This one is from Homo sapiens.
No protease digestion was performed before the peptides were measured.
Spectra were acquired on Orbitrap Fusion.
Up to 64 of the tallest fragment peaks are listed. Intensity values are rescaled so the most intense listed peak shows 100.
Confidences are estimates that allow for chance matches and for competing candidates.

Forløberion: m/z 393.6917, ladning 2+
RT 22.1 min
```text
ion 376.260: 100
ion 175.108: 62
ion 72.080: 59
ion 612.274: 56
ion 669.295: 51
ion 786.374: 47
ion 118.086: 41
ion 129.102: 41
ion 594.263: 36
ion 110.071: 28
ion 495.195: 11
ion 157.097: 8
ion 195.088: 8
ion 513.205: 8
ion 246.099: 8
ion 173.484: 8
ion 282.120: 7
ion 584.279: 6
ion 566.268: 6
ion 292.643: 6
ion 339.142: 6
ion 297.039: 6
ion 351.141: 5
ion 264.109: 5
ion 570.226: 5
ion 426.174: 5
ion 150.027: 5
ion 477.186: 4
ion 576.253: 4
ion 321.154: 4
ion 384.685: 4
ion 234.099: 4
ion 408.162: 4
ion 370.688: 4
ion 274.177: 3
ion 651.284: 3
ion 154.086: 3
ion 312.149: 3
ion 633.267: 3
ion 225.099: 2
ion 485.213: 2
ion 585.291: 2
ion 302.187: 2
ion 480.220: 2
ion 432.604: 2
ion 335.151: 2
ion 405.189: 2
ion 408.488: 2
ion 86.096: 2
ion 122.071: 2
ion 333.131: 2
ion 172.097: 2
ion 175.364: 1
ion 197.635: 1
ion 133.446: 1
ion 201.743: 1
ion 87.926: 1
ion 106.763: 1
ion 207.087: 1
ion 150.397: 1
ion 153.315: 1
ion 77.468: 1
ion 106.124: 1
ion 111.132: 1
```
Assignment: GSHGSSVGV (almost certain)
Mods: none
Chemical formula: C31H51N11O13
Calculated mass: 785.3668 Da
Intensity explained: 65%
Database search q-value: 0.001
Species: Homo sapiens
Precursor neutral mass: 785.369 Da
Order not fixed by the main ion series: G1-H3
Annotated peaks: y2 175.108, imm V 72.080, b7 612.274, b8 669.295, precursor 786.374, y1 118.086, b7-H2O 594.263, imm H 110.071, b6-H2O 495.195, y2-H2O 157.097, int(HG) 195.088, b6 513.205, b3 282.120, a7 584.279, b4 339.142, b3-H2O 264.109, b5 426.174, precursor-H2O 2+ 384.685, b5-H2O 408.162, y3 274.177, b8-H2O 651.284, int(SH) 225.099, a6 485.213, b8 2+ 335.151, int(SH-H2O) 207.087